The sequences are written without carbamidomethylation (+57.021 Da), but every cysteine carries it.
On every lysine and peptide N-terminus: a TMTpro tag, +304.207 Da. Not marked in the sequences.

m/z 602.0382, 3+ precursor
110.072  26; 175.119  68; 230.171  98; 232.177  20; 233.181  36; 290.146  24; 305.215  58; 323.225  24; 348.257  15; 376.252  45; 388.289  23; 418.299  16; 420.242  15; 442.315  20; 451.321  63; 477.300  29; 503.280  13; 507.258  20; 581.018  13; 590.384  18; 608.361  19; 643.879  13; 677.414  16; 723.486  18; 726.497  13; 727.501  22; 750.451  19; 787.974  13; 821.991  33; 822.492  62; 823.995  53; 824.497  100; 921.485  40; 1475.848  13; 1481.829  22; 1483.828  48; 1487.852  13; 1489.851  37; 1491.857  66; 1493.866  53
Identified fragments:
y1 +K: 451.321
y2++ +K: 442.315
b1 +A: 376.252
b2 +T: 477.300
b3 +L: 590.384
b4 +S: 677.414
b6 +ED: 921.485
a1: 348.257
intact tag: 305.215
Proposed peptide: ATLSEDKK, 99%
Modified residues: only the fixed ones
Chemical formula: C61[13C]21H141N13[15N]6O24
Precursor error: +0.2 ppm
Intensity explained: 23%
Neutral mass: 1803.093 Da
Order taken from the database: E5-D6

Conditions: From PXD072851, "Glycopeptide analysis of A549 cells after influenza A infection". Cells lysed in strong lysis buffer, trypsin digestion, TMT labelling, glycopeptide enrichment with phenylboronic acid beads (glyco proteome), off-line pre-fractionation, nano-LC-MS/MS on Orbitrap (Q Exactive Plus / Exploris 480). Sample conditions: organism: Homo sapiens; influenza A virus; strain: A549; material: cells; fraction: F14. Protease used: trypsin. Peptide fragmentation: HCD.